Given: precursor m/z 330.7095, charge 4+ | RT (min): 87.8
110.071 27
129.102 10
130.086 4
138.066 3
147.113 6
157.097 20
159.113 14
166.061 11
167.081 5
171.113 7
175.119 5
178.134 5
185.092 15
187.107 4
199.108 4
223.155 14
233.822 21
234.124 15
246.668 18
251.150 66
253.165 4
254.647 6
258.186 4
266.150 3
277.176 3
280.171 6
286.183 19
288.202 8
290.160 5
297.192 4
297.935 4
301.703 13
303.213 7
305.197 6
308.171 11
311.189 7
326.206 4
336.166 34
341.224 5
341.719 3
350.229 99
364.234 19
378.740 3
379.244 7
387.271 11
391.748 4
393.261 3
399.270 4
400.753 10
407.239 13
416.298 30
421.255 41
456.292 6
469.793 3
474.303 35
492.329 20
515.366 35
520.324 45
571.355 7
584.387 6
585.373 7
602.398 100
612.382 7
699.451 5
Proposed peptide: LHLGVTPSVIRK, probability 99%
Mass error: +0.3 ppm
Bond coverage: 10 of 11
Protein match: Tripeptidyl-peptidase 1 (TPP1, O14773)
Protein positions: 196-207
Species: Homo sapiens
Explained peaks: 110.071 imm H, 129.102 y_1-H2O, 130.086 y_1-NH3, 147.113 y_1, 157.097 int(GV), 159.113 int(SV-CO), 167.081 int(PS-H2O), 171.113 int(LG), 185.092 int(PS), 187.107 int(SV), 199.108 int(TP), 223.155 a_2, 233.822 y_6^3, 251.150 b_2, 258.186 y_4^2, 301.703 y_5^2, 303.213 y_2, 308.171 int(HLG), 311.189 b_6^2, 326.206 p-H2O^4, 341.224 y_6-H2O^2, 341.719 y_6-NH3^2, 350.229 y_6^2, 364.234 b_3, 391.748 y_7-H2O^2, 393.261 a_4, 399.270 y_3-NH3, 400.753 y_7^2, 407.239 int(HLGV), 416.298 y_3, 421.255 b_4, 456.292 int(SVIR), 469.793 y_9-H2O^2, 492.329 a_5, 515.366 y_4, 520.324 b_5, 584.387 y_5-H2O, 585.373 y_5-NH3, 602.398 y_5, 699.451 y_6

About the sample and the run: Sample species: Homo sapiens. Conditions of this sample: method: Q Exactive, LC-MS/MS. Frag. method: HCD.